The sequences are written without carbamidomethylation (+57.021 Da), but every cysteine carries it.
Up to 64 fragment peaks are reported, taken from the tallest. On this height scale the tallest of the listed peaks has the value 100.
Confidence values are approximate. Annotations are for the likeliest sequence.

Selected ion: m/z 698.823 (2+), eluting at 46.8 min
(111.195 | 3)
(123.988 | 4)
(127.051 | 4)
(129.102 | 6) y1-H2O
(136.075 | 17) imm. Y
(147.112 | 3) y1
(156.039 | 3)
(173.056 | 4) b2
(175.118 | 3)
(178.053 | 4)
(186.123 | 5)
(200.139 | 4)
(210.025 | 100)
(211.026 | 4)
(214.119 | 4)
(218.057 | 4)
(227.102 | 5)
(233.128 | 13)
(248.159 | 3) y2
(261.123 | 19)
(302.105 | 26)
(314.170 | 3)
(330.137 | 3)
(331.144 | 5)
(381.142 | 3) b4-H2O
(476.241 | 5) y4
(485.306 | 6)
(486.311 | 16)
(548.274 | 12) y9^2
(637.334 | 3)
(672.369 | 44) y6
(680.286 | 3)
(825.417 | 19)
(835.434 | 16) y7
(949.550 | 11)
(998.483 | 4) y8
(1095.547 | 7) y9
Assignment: GDEPYYPVNNTK (confident)
Chemical formula: C62H89N15O22
Bonds covered: 8 of 11
From protein: UDP-galactopyranose mutase (BSQ49_00365, A0A3Q8CJE6)
Residues: 310-321
Organism: Liquorilactobacillus hordei

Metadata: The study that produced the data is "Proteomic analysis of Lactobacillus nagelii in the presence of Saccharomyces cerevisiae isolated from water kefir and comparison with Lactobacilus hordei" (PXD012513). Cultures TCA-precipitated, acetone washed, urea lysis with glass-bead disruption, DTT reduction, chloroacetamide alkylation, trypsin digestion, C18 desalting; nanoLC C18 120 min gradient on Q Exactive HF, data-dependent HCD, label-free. Recorded for this sample: organism: Liquorilactobacillus hordei; strain: TMW 1.1822; material: whole culture cells; treatment: none (single culture); time: 10 hour; medium: water kefir medium. The peptides come from proteins digested with trypsin. Precursors were fragmented using HCD; instrument: Q Exactive HF.